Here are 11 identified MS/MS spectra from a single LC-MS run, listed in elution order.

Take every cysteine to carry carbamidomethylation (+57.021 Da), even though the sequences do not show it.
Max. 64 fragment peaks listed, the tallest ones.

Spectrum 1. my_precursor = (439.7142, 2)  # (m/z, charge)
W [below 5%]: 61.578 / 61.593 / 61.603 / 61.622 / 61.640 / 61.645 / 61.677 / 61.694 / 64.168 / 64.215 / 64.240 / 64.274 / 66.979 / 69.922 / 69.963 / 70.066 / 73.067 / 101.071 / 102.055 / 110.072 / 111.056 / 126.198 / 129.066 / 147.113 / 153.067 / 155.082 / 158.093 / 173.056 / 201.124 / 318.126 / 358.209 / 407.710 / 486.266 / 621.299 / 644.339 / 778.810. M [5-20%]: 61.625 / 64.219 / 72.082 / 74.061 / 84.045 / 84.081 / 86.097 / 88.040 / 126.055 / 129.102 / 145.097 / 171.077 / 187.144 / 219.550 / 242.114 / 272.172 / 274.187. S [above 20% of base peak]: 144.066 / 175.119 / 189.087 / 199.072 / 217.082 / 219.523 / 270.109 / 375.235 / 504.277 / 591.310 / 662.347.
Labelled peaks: 175.12 y1, 274.19 y2, 375.24 y3, 504.28 y4, 591.31 y5, 662.35 y6, 217.08 b2, 158.09 y1-NH3, 358.21 y3-NH3, 486.27 y4-H2O, 644.34 y6-H2O, 199.07 b2-H2O, 270.11 b3-H2O, 88.04 a1, 189.09 a2, 201.12 internal TV, 72.08 imm. V, 74.06 imm. T, 84.05 imm. E-H2O, 102.06 imm. E
Best match: DTASETVR, 0.99
Mods: none; Calculated monoisotopic mass: 877.4141 Da; Error: -0.3 ppm; Residues the ladder does not order: D1-T2

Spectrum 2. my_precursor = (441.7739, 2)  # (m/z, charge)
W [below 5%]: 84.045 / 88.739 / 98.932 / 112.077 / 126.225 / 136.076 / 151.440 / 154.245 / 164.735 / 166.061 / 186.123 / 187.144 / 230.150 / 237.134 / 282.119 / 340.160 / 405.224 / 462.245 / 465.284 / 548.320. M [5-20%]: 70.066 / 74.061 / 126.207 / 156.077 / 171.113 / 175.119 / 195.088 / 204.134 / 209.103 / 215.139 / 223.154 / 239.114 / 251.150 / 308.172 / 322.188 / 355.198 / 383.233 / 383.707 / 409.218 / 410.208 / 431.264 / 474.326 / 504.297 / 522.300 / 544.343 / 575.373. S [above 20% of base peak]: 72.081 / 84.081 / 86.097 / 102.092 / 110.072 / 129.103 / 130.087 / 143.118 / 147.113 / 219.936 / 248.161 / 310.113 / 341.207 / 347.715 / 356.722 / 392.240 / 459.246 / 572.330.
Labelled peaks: 147.11 y1, 248.16 y2, 474.33 y4, 575.37 y5, 356.72 y6²⁺, 392.24 y7²⁺, 171.11 b2, 308.17 b3, 409.22 b4, 522.30 b5, 129.10 y1-H2O, 130.09 y1-NH3, 230.15 y2-H2O, 347.72 y6-H2O²⁺, 383.23 y7-H2O²⁺, 504.30 b5-H2O, 143.12 a2, 187.14 internal TL-CO, 209.10 internal AH, 215.14 internal TL, 239.11 internal HT, 465.28 internal HTLI, 72.08 imm. V, 74.06 imm. T, 84.08 imm. K-NH3, 86.10 imm. L/I, 110.07 imm. H
Best match: VAHTLITK, 0.99
Mods: none; Calculated monoisotopic mass: 881.5335 Da; Error: -0.2 ppm; Residues the ladder does not order: none

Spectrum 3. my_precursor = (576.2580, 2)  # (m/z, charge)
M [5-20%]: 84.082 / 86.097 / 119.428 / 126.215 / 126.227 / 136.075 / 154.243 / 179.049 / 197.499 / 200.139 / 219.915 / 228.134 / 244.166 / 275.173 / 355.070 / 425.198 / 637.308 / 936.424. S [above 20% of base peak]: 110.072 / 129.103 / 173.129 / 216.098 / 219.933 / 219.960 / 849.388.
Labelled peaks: 637.31 y6, 849.39 y8, 425.20 y8²⁺, 936.42 y9, 216.10 b2
Best match: NTSPDGGNFSR, 0.90
Mods: none; Calculated monoisotopic mass: 1150.5003 Da; Error: +1.0 ppm; Residues the ladder does not order: N1-T2, P4-D5, G6-R11

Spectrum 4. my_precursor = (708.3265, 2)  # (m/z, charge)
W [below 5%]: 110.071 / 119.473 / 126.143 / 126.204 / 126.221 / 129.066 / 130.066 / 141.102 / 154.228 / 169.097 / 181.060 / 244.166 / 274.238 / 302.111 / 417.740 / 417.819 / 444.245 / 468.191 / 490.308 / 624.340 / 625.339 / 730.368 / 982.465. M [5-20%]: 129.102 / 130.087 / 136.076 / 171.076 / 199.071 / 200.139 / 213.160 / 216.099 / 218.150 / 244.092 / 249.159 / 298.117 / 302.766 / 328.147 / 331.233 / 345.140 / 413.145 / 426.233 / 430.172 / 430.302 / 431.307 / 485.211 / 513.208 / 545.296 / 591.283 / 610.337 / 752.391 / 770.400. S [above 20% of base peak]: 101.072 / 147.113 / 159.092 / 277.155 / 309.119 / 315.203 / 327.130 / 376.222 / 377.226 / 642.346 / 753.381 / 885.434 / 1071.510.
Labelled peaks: 147.11 y1, 218.15 y2, 315.20 y3, 444.25 y4, 545.30 y5, 642.35 y6, 770.40 y7, 885.43 y8, 1071.51 y9, 345.14 b3, 129.10 y1-H2O, 130.09 y1-NH3, 200.14 y2-H2O, 426.23 y4-H2O, 624.34 y6-H2O, 752.39 y7-H2O, 753.38 y7-NH3, 591.28 y10-H2O²⁺, 199.07 b2-H2O, 327.13 b3-H2O, 513.21 b4-H2O, 141.10 internal PA-CO, 169.10 internal PA, 216.10 internal SQ, 244.09 internal DQ, 302.11 internal WD, 430.17 internal QWD, 101.07 imm. Q, 159.09 imm. W
Best match: ESQWDQPTEPAK, 0.99
Mods: none; Calculated monoisotopic mass: 1414.6365 Da; Error: +1.4 ppm; Residues the ladder does not order: E1-Q3

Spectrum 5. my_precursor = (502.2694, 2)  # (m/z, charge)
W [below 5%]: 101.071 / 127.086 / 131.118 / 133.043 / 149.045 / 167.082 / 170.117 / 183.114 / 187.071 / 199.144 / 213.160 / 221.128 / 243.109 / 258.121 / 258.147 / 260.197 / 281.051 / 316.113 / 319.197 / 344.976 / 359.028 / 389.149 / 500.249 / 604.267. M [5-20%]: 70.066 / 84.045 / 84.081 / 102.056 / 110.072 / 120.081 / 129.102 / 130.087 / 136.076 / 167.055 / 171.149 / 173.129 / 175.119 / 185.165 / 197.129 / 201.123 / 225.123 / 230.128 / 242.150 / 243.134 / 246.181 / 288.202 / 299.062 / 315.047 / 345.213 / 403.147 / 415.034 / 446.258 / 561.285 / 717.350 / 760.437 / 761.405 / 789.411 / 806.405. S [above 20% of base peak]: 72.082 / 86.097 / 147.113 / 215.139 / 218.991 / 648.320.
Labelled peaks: 147.11 y1, 246.18 y2, 446.26 y4, 561.29 y5, 648.32 y6, 761.41 y7, 243.13 b2, 129.10 y1-H2O, 130.09 y1-NH3, 225.12 b2-H2O, 102.06 a1, 215.14 a2, 173.13 internal LS-CO, 183.11 internal LS-H2O, 187.07 internal DA, 201.12 internal LS, 316.11 internal DAE, 403.15 internal SDAE, 72.08 imm. V, 84.05 imm. E-H2O, 84.08 imm. K-NH3, 86.10 imm. L/I
Best match: ELLSDAEVK, 0.99
Mods: none; Calculated monoisotopic mass: 1002.5233 Da; Error: +0.9 ppm; Residues the ladder does not order: E1-L2, A6-E7

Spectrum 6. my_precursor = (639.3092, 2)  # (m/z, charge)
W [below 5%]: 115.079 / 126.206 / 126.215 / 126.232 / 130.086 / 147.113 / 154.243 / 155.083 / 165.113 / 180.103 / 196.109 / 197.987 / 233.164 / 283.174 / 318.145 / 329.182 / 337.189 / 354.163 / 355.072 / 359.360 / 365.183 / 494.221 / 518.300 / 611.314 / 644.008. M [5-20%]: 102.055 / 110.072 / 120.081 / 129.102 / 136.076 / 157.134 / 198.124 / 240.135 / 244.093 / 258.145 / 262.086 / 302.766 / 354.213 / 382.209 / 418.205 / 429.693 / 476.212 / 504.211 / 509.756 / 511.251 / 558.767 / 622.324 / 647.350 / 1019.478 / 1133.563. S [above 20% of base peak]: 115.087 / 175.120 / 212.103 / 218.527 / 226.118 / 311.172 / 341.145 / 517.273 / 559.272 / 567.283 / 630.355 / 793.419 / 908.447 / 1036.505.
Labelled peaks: 175.12 y1, 418.21 y3, 517.27 y4, 630.36 y5, 793.42 y6, 908.45 y7, 1036.51 y8, 1133.56 y9, 567.28 y9²⁺, 1019.48 y8-NH3, 509.76 y8-H2O²⁺, 558.77 y9-NH3²⁺, 341.15 internal PQD, 504.21 internal PQDY, 102.06 imm. E, 136.08 imm. Y, 559.27 y9-NH3²⁺ 13C
Best match: GSPQDYIVNER, 0.99
Mods: none; Calculated monoisotopic mass: 1276.6048 Da; Error: -0.7 ppm; Residues the ladder does not order: G1-S2, N9-E10

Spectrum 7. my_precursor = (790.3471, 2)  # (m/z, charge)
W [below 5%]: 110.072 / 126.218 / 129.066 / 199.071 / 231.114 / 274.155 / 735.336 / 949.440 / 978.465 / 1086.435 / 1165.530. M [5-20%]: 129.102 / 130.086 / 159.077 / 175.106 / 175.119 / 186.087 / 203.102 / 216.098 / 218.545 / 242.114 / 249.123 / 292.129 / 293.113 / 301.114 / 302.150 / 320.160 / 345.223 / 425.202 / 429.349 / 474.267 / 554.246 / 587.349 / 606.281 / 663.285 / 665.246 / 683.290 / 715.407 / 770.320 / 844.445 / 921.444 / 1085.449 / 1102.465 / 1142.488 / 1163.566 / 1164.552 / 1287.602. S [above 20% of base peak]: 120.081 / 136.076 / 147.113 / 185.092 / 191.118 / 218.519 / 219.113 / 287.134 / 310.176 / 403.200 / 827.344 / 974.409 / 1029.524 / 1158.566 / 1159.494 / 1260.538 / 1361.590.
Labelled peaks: 147.11 y1, 310.18 y2, 425.20 y3, 554.25 y4, 683.29 y5, 770.32 y6, 827.34 y7, 974.41 y8, 1102.47 y9, 1159.49 y10, 1260.54 y11, 1361.59 y12, 219.11 b2, 320.16 b3, 606.28 b6, 129.10 y1-H2O, 130.09 y1-NH3, 1085.45 y9-NH3, 302.15 b3-H2O, 403.20 b4-H2O, 191.12 a2, 159.08 internal TG, 175.11 internal TT-CO, 185.09 internal TT-H2O, 186.09 internal GQ, 203.10 internal TT, 231.11 internal FT-H2O, 249.12 internal FT, 287.13 internal TGQ, 120.08 imm. F, 136.08 imm. Y
Best match: AFTTGQFGSEEDYK, 0.99
Mods: none; Calculated monoisotopic mass: 1578.6838 Da; Error: -2.6 ppm; Residues the ladder does not order: A1-F2
Probable co-eluting peptide: GAYEEGQEQLEAVR, 2+, precursor 789.87. Ions: 129.07 b2, 175.12 y1, 292.13 b3, 345.22 y3, 474.27 y4, 587.35 y5, 715.41 y6

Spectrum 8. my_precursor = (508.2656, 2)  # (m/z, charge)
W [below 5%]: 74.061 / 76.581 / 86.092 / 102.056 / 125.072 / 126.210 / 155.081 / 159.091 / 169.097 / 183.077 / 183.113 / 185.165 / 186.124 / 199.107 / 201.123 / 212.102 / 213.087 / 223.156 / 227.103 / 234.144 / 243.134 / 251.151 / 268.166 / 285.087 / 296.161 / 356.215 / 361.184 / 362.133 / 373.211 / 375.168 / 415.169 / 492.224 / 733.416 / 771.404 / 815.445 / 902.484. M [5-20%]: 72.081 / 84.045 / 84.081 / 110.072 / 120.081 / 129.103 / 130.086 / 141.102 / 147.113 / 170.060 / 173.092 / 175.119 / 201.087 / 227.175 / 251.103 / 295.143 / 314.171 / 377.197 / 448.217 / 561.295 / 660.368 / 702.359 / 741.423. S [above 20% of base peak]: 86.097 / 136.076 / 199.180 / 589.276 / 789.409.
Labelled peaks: 175.12 y1, 377.20 y3, 492.22 y4, 589.28 y5, 295.14 y5²⁺, 702.36 y6, 815.45 y7, 201.09 b2, 314.17 b3, 183.08 b2-H2O, 296.16 b3-H2O, 102.06 a1, 173.09 a2, 213.09 internal PD, 84.05 imm. E-H2O, 86.10 imm. L/I
Best match: EALLPDMAR, 0.99
Mods: none; Calculated monoisotopic mass: 1014.5168 Da; Error: -0.2 ppm; Residues the ladder does not order: E1-A2, M7-A8
Probable co-eluting peptide: LLEVLSGER, 2+, precursor 508.29. Ions: 227.18 b2, 361.18 y3, 448.22 y4, 660.37 y6, 789.41 y7

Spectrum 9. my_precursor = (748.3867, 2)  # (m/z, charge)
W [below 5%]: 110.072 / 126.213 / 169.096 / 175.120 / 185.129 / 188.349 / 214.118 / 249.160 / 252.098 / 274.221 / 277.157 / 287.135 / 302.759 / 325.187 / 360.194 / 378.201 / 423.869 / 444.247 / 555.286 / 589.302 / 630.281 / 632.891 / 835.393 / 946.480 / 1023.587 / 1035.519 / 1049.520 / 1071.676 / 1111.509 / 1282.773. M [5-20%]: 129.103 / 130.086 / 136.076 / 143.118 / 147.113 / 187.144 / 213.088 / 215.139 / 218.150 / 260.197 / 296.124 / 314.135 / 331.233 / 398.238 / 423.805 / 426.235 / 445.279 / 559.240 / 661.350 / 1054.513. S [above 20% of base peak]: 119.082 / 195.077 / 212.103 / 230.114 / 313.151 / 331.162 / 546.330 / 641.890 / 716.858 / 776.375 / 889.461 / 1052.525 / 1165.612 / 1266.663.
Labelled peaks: 147.11 y1, 218.15 y2, 331.23 y3, 445.28 y4, 546.33 y5, 661.35 y6, 776.38 y7, 889.46 y8, 1052.53 y9, 1165.61 y10, 1266.66 y11, 230.11 b2, 331.16 b3, 444.25 b4, 129.10 y1-H2O, 130.09 y1-NH3, 212.10 b2-H2O, 213.09 b2-NH3, 313.15 b3-H2O, 314.14 b3-NH3, 426.24 b4-H2O, 589.30 b5-H2O, 185.13 internal LA, 187.14 internal TL-CO, 215.14 internal TL, 249.16 internal LY-CO, 277.16 internal LY, 360.19 internal TLY-H2O, 378.20 internal TLY, 136.08 imm. Y
Best match: TQTLYIDDTNLAK, 0.99
Mods: none; Calculated monoisotopic mass: 1494.7566 Da; Error: +1.5 ppm; Residues the ladder does not order: T1-Q2

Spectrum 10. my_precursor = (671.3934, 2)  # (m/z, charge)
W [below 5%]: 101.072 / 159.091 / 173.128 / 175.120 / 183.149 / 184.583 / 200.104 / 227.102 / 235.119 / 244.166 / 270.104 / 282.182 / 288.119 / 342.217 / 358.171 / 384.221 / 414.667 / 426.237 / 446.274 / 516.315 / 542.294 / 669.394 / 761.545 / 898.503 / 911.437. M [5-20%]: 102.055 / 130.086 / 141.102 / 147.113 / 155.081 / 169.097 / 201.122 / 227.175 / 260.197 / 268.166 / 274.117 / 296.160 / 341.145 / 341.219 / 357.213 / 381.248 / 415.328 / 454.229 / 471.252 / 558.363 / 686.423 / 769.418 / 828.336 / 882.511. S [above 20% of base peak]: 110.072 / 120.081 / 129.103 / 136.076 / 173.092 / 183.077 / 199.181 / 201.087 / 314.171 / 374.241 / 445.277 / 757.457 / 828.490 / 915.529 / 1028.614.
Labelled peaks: 147.11 y1, 260.20 y2, 374.24 y3, 445.28 y4, 558.36 y5, 686.42 y6, 757.46 y7, 828.49 y8, 915.53 y9, 1028.61 y10, 201.09 b2, 314.17 b3, 129.10 y1-H2O, 130.09 y1-NH3, 357.21 y3-NH3, 669.39 y6-NH3, 898.50 y9-NH3, 183.08 b2-H2O, 296.16 b3-H2O, 102.06 a1, 173.09 a2, 173.13 internal LS-CO, 199.18 internal LL-CO, 200.10 internal AQ, 201.12 internal LS, 227.18 internal LL, 358.17 internal SAAQ, 101.07 imm. Q
Best match: EALLSAAQLANLK, 0.99
Mods: none; Calculated monoisotopic mass: 1340.7664 Da; Error: +4.4 ppm; Residues the ladder does not order: E1-A2

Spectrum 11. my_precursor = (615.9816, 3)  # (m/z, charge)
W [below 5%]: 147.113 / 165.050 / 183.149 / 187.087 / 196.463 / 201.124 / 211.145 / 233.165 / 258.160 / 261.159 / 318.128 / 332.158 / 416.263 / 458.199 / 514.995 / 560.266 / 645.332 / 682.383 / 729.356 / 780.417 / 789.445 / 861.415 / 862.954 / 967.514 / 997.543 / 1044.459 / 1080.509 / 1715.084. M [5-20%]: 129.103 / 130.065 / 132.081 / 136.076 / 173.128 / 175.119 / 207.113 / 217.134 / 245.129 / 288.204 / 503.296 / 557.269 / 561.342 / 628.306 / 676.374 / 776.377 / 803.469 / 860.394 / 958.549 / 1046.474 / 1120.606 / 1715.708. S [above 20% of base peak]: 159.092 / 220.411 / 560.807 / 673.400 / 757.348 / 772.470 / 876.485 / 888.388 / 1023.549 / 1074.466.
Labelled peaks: 175.12 y1, 288.20 y2, 416.26 y3, 503.30 y4, 673.40 y6, 772.47 y7, 958.55 y8, 645.33 y11²⁺, 458.20 b4, 557.27 b5, 628.31 b6, 757.35 b7, 888.39 b8, 1074.47 b9, 729.36 a7, 860.39 a8, 1046.47 a9, 173.13 internal LS-CO, 201.12 internal LS, 318.13 internal MW, 159.09 imm. W
Best match: ARDDVAEMWVGLSQIR, 0.99
Mods: none; Calculated monoisotopic mass: 1844.9203 Da; Error: +1.4 ppm; Residues the ladder does not order: A1-D4, G11-L12

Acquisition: Sample: Drosophila melanogaster. The study examines how the CELF family RNA-binding protein Bruno 1 (Bru1) controls myofibril assembly, growth and maturation and a developmental splicing transition in Drosophila indirect flight muscle. Whole-proteome label-free mass spectrometry compared control (w1118) and bru1 mutant (bru1M2) flight muscle at 72 h after puparium formation and in 1-day adults, with 4 biological replicates per genotype, alongside mRNA-Seq. Recorded for this sample: material: flight muscle. Peptides were generated by digestion with trypsin. Measured on Q Exactive HF (HCD).